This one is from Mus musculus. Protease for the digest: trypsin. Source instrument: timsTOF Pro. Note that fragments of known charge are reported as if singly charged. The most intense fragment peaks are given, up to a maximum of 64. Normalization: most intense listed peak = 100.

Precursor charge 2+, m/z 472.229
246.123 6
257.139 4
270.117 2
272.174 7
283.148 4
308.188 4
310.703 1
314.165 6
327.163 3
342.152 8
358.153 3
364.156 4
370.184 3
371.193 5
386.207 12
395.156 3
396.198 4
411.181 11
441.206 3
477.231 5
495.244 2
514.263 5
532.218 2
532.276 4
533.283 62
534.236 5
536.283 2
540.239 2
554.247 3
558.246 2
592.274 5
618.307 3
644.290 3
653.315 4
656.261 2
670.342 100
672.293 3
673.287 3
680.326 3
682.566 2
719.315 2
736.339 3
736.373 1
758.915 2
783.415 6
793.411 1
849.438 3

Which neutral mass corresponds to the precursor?
942.443 Da; that is (m/z − 1.00728) times 2.

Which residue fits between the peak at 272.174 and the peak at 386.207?
The observed gap, 114.033, agrees with the residue mass of asparagine (N), 114.043.

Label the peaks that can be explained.
246.123 = a2 | 272.174 = y2 | 327.163 = y5-NH3^2 | 386.207 = y3 | 411.181 = b3 | 533.283 = y4 | 540.239 = b4-H2O | 558.246 = b4 | 653.315 = y5-NH3 | 670.342 = y5 | 672.293 = b5 | 783.415 = y6

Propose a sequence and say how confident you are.
C(+57.02)LHFNPR - 0.99

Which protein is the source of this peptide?
Galectin-1 (Lgals1, P16045), residues 43 to 49.

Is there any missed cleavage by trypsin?
No site was missed.

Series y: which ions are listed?
y2, y3, y4, y5 and y6.